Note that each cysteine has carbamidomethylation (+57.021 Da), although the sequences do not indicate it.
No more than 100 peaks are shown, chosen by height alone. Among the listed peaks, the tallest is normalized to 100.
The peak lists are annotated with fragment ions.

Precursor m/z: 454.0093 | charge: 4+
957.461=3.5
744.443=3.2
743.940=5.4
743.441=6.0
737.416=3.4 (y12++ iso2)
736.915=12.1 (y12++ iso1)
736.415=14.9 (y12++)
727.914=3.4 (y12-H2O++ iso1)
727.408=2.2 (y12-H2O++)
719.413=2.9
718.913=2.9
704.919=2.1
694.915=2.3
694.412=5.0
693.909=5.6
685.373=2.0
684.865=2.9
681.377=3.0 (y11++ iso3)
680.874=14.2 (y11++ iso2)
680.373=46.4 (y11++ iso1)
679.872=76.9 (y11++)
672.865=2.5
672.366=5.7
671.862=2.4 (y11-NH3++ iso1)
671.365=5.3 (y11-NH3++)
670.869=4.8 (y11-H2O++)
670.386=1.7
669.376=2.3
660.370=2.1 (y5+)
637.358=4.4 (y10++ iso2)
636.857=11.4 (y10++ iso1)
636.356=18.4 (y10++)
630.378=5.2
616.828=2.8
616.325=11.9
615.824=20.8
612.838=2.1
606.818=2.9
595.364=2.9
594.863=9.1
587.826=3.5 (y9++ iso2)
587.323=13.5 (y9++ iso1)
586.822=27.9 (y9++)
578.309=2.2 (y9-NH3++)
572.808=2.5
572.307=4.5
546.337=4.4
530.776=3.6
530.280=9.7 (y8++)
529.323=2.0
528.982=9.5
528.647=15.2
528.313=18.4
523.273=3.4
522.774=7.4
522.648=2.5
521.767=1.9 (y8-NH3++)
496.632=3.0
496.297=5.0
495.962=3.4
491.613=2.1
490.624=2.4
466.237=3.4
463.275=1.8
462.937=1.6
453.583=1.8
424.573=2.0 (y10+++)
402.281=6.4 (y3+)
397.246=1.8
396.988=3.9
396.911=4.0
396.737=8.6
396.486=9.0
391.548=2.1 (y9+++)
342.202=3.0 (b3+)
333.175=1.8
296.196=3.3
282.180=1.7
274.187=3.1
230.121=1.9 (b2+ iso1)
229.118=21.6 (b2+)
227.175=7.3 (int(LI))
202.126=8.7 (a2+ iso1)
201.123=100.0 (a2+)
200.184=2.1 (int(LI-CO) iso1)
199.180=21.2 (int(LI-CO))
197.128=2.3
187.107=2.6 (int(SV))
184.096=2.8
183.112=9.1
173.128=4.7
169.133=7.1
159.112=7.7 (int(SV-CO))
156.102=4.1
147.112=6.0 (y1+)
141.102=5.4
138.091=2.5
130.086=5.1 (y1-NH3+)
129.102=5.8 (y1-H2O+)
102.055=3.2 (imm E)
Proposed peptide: DLILSVLQRDEEVRK (confidence 99%)
PTMs: none; Calculated monoisotopic mass: 1812.0105 Da; Error: -1.3 ppm; Protein match: Synaptotagmin-like protein 4 (SYTL4, Q96C24); Organism: Homo sapiens; Neutral mass: 1812.008 Da; Residues whose order the peaks leave open: D1-L2, Q8-D10, V13-R14

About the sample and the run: Species sampled: Homo sapiens. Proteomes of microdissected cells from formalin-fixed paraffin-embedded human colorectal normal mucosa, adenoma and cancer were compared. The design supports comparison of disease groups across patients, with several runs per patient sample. Conditions of this sample: material: colorectal tissue, microdissected cells (FFPE); clinical group: normal mucosa. Proteolysis was carried out with trypsin. Peptides were fragmented with HCD.